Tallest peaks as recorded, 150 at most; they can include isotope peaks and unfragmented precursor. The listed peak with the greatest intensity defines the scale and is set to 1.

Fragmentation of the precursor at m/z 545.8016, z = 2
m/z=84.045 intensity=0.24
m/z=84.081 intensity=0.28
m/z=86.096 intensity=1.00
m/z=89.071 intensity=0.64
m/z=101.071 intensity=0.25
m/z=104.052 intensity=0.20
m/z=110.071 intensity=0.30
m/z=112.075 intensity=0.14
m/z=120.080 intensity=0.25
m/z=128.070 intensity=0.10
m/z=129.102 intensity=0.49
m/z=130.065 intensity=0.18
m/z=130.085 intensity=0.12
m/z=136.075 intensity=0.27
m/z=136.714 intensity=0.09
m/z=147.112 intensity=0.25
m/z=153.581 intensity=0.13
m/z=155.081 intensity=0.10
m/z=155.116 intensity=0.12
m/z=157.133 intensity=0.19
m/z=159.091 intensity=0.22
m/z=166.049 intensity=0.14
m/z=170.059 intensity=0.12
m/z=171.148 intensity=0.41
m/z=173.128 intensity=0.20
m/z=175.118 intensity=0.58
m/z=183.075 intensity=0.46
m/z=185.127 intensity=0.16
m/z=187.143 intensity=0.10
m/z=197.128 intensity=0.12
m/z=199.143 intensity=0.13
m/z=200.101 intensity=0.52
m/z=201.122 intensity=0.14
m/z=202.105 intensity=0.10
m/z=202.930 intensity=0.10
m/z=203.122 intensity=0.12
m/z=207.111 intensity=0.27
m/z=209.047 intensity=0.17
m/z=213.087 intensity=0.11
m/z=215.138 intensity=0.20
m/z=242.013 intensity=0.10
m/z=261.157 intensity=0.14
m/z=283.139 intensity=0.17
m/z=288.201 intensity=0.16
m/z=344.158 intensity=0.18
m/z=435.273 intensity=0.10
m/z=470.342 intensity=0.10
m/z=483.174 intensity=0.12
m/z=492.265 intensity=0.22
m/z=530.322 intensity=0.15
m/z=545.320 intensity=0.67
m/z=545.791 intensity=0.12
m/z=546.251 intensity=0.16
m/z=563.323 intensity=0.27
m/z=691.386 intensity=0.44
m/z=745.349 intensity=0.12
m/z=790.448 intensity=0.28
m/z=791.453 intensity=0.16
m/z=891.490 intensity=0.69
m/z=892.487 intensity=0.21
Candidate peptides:
1) AQTVQQFLR | 99%
Chemical formula: C48H79N15O14
Calculated monoisotopic mass: 1089.5931 Da
Cleavages seen: 7 of 8
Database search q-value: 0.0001
Neutral mass: 1089.589 Da
Peak annotations: {"86.096": "imm(L/I)", "891.490": "y7", "175.118": "y1", "200.101": "b2", "183.075": "b2-NH3", "691.386": "y5", "790.448": "y6", "563.323": "y4", "101.071": "imm(Q)", "120.080": "imm(F)", "84.045": "imm(Q-NH3)", "892.487": "y7 isotope", "283.139": "b3-H2O", "288.201": "y2", "791.453": "y6 isotope", "435.273": "y3"}

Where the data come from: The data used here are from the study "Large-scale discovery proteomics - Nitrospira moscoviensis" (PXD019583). The sample originates from Nitrospira moscoviensis. Sample conditions: run type: fraction series; strain: M-1; genome: NZ_CP011801.1; material: cells; medium: NOB mineral salts medium with nitrite; setting: membrane bioreactor, steady state; extract: soluble protein fraction, high pH reversed-phase fractionated; fraction: high pH fraction 4. Digestion was done with trypsin. Instrument: Q Exactive.